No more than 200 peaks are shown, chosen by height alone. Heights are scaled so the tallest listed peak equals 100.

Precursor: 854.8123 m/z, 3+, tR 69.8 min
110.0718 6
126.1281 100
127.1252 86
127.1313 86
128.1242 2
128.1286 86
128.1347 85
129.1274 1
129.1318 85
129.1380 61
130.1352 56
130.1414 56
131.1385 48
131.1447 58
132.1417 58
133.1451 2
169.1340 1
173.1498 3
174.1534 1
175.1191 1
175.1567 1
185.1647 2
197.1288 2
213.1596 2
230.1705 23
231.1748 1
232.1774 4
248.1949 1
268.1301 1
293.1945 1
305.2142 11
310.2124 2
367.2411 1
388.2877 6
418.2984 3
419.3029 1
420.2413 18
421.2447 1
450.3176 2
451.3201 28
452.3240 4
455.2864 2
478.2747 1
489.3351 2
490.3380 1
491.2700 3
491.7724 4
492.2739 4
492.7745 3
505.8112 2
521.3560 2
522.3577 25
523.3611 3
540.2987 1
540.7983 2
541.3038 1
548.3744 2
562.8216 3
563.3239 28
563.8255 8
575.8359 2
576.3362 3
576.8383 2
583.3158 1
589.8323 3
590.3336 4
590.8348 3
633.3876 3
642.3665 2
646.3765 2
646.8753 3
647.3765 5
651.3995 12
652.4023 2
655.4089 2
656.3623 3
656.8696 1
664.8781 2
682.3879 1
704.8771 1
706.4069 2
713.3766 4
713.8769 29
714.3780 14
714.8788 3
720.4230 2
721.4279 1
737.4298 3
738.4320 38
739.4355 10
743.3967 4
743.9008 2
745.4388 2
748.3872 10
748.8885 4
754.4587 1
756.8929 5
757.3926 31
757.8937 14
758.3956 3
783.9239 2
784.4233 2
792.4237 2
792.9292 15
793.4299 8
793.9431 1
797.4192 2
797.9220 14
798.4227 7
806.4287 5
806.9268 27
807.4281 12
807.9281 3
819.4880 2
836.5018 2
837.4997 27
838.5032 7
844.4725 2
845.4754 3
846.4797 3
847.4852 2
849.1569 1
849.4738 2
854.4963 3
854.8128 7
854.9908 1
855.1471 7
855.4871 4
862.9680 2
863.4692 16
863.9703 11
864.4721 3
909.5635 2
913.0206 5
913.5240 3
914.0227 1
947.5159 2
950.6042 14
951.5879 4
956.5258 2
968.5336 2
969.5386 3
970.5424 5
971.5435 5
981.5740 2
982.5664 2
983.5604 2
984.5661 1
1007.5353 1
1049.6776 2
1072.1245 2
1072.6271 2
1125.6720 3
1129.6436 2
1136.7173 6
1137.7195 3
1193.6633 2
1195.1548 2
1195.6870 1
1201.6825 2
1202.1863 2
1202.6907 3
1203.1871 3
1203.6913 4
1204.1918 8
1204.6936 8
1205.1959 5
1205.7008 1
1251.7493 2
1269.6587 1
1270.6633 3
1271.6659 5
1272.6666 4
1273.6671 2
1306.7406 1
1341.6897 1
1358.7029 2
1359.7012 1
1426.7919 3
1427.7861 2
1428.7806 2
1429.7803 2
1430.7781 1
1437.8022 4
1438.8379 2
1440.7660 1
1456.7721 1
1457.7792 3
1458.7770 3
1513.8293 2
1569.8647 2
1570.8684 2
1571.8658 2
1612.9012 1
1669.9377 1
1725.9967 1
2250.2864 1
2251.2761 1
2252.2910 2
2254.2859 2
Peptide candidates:
1. [+304.2071]-DGK[+304.2071]TDWDSVIVSEAK[+304.2071] (almost certain)
Mods: a TMTpro tag on the N-terminus, a TMTpro tag on K3 and a TMTpro tag on K15
Formula: C95[13C]21H187N21[15N]6O36
Monoisotopic mass: 2561.4159 Da
Cleavages seen: 13 of 14
Annotation:
reporter: 126.1281
reporter: 127.1252
reporter: 127.1313
reporter: 128.1242
reporter: 128.1286
reporter: 128.1347
reporter: 129.1274
reporter: 129.1318
reporter: 129.1380
reporter: 130.1352
reporter: 130.1414
reporter: 131.1385
reporter: 131.1447
reporter: 132.1417
reporter: 133.1451
internal VI-CO: 185.1647
internal VI: 213.1596
whole tag: 305.2142
b1: 420.2413
b1 iso1: 421.2447
y1: 451.3201
y1 iso1: 452.3240
b3²⁺: 455.2864
b4²⁺: 505.8112
y2: 522.3577
y2 iso1: 523.3611
b5²⁺: 563.3239
b5²⁺ iso1: 563.8255
y3-H2O: 633.3876
y3: 651.3995
y3 iso1: 652.4023
b6²⁺: 656.3623
b6²⁺ iso1: 656.8696
b7-H2O²⁺: 704.8771
internal GK[+304.2071]TD: 706.4069
b7²⁺: 713.8769
b7²⁺ iso1: 714.3780
b7²⁺ iso2: 714.8788
y4-H2O: 720.4230
y4-H2O iso1: 721.4279
y4: 738.4320
y4 iso1: 739.4355
b8-H2O²⁺: 748.3872
b8-H2O²⁺ iso1: 748.8885
b8²⁺: 757.3926
b8²⁺ iso1: 757.8937
b8²⁺ iso2: 758.3956
b9-H2O²⁺: 797.9220
b9-H2O²⁺ iso1: 798.4227
b9²⁺: 806.9268
b9²⁺ iso1: 807.4281
b9²⁺ iso2: 807.9281
y5-H2O: 819.4880
y5: 837.4997
y5 iso1: 838.5032
precursor³⁺: 854.8128
precursor³⁺ iso1: 855.1471
precursor³⁺ iso2: 855.4871
b10²⁺: 863.4692
b10²⁺ iso1: 863.9703
b10²⁺ iso2: 864.4721
b3: 909.5635
b12-H2O²⁺: 947.5159
b12²⁺: 956.5258
y10: 1437.8022

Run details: Source organism: Arabidopsis thaliana. The sample: material: seedlings; medium: MS solid medium. Digestion enzyme: trypsin. Instrument used: Q Exactive HF. Fragmentation used: HCD.